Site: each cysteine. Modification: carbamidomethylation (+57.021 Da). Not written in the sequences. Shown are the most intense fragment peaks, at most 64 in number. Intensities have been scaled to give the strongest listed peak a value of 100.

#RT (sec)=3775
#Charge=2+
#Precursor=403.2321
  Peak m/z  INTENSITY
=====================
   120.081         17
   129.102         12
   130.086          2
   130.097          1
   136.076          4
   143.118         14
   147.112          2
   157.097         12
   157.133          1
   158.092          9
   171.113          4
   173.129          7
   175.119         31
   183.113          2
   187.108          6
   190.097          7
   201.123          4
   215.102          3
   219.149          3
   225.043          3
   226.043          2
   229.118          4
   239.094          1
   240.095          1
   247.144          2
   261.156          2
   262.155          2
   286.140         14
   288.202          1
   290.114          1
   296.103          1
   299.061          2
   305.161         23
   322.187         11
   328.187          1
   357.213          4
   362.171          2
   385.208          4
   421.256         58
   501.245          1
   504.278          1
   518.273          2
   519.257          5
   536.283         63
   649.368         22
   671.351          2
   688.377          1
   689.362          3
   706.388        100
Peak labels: {"y6": 706.39, "y4": 536.28, "y3": 421.26, "y1": 175.12, "y2-NH3": 305.16, "y5": 649.37, "imm. F": 120.08, "GI-CO internal": 143.12, "GID internal": 286.14, "a2": 129.10, "b2": 157.10, "y2": 322.19, "y1-NH3": 158.09, "DV-CO internal": 187.11, "y4-NH3": 519.26, "ID-CO internal": 201.12, "GI internal": 171.11, "a4": 357.21, "ID internal": 229.12, "b4": 385.21, "VF-CO internal": 219.15, "y6-NH3": 689.36, "DV internal": 215.10, "VF internal": 247.14, "DVF internal": 362.17, "y4-H2O": 518.27, "y6-H2O": 688.38, "IDV internal": 328.19}
Assignment: VGIDVFR
Est. probability: 0.99
Molecular formula: C37H60N10O10
Mass error: +0.3 ppm
Backbone bonds with an ion: 6 of 6
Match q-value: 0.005
Neutral mass: 804.450 Da
Order not shown by the fragments: none

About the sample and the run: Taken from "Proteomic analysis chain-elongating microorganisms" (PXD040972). Experimental condition: organism: Clostridium kluyveri-dominated enrichment culture; material: cell pellet; medium: mineral medium. Protein digestion was performed with trypsin. For these measurements the instrument was Q Exactive and fragmentation was done by HCD.